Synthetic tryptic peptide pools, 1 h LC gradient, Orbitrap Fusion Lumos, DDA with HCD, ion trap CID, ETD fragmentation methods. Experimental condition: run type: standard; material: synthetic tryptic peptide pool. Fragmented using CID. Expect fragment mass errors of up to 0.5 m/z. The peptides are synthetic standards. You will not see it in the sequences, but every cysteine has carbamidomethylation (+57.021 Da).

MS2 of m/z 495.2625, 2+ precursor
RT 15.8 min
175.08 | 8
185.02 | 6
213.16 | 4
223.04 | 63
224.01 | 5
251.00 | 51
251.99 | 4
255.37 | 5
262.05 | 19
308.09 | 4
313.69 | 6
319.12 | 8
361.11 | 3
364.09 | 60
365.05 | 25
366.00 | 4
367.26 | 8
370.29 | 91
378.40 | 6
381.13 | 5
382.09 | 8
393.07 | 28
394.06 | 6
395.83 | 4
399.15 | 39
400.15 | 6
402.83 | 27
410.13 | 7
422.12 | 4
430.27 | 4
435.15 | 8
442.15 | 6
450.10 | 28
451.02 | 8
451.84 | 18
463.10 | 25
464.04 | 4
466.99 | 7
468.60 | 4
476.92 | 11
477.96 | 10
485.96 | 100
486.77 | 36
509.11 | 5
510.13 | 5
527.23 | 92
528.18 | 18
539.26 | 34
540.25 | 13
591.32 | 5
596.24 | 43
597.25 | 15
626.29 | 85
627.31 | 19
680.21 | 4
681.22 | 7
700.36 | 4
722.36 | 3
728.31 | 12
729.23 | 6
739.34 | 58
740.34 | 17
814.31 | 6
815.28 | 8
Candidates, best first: {"SYLVQHSR": "very high, 99%"}
PTMs: none | Elemental formula: C43H68N14O13 | Error: +1.4 ppm | Intensity explained: 68% | Backbone bonds with an ion: 7 of 7 | Order not fixed by the main ion series: none
Fragment annotation: y1 175.08, a2 223.04, b2 251.00, y2 262.05, y5^2 313.69, b3 364.09, y6^2 370.29, y3-H2O 381.13, y3-NH3 382.09, y3 399.15, y3 isotope 400.15, a4 435.15, y7^2 451.84, b4 463.10, b4 isotope 464.04, precursor-H2O^2 485.96, y4-H2O 509.11, y4 527.23, y4 isotope 528.18, b5 591.32, y5 626.29, y5 isotope 627.31, y6-NH3 722.36, b6 728.31, b6 isotope 729.23, y6 739.34, y6 isotope 740.34, b7 815.28